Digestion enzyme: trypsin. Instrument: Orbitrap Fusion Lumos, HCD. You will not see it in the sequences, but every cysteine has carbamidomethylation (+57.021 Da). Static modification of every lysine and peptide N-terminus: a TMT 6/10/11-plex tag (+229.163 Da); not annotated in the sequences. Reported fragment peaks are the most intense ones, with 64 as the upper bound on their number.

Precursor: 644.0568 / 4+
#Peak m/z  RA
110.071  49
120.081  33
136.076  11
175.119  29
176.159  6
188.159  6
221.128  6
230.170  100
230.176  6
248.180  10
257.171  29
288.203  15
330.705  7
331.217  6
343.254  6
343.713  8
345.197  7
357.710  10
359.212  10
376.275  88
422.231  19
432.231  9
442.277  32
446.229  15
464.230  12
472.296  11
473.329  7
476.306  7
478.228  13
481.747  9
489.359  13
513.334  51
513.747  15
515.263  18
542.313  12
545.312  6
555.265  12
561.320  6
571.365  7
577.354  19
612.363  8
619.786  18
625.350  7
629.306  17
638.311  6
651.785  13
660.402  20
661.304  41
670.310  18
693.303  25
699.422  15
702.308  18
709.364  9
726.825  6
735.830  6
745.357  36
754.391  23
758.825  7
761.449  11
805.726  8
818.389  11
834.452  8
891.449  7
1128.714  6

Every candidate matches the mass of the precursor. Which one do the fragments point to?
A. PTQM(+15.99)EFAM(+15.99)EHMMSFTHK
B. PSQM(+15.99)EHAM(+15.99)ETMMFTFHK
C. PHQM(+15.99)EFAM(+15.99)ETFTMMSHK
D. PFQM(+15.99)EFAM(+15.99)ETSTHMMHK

B. Matched b and y ion counts: 4 for A, 12 for B, 4 for C and 3 for D.

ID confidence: confident
Ions assigned:
ion	m/z
H immonium	110.071
F immonium	120.081
cleaved tag	230.170
y2++	257.171
y3++	330.705
y1	376.275
b6++	478.228
y2	513.334
b7++	513.747
b3	542.313
b4-CH4SO	625.350
b9++	651.785
y3	660.402
b10-H2O++	693.303
b10++	702.308
b5-CH4SO	754.391
b11-H2O++	758.825
y4	761.449
b5	818.389
b6-CH4SO	891.449